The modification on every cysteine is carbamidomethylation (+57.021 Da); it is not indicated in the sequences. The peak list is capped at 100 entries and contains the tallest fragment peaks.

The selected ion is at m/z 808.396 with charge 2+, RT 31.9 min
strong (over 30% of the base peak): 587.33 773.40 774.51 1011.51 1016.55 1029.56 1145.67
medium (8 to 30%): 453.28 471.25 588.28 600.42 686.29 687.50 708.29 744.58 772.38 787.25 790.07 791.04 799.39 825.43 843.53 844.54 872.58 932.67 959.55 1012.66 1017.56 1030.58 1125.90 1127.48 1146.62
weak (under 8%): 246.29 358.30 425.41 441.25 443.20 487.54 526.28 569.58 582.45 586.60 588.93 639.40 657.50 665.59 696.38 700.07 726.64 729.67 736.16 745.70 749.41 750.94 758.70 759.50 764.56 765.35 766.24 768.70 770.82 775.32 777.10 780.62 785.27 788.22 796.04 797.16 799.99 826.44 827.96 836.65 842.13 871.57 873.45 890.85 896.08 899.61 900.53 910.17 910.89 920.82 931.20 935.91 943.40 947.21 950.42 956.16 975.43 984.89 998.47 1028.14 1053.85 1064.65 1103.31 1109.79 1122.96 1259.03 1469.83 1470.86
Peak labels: y2 at 246.29; b3 at 358.30; b4-H2O at 453.28; b4 at 471.25; b5-H2O at 582.45; y5 at 587.33; y5 iso1 at 588.28; b5 at 600.42; b6-H2O at 639.40; b6 at 657.50; y6 at 773.40; y6 iso1 at 774.51; precursor-H2O^2+ at 799.39; b8-H2O at 825.43; b8-H2O iso1 at 826.44; b8 at 843.53; b8 iso1 at 844.54; y7 at 872.58; y7 iso1 at 873.45; y8 at 959.55; b9-H2O at 1011.51; b9-H2O iso1 at 1012.66; y9 at 1016.55; y9 iso1 at 1017.56; b9 at 1029.56; b9 iso1 at 1030.58; y10 at 1145.67; y10 iso1 at 1146.62
Candidate: EDLIEGSVWPEDVK
P(correct): 99%
Modifications: none; Share of listed intensity explained: 60%; Cleavages seen: 8 of 13; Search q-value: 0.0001; Neutral mass: 1614.777 Da

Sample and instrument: Taxonomy: Eubacterium limosum. Sample conditions: strain: ATCC 8486; genome: CP019962.1; material: cells; treatment: gamma-butyrobetaine as growth substrate; dose: 50 mM; medium: defined anaerobic low salt medium. Enzyme: trypsin. The spectra were recorded on Orbitrap Fusion. The fragment scans are low resolution (about ±0.5 m/z).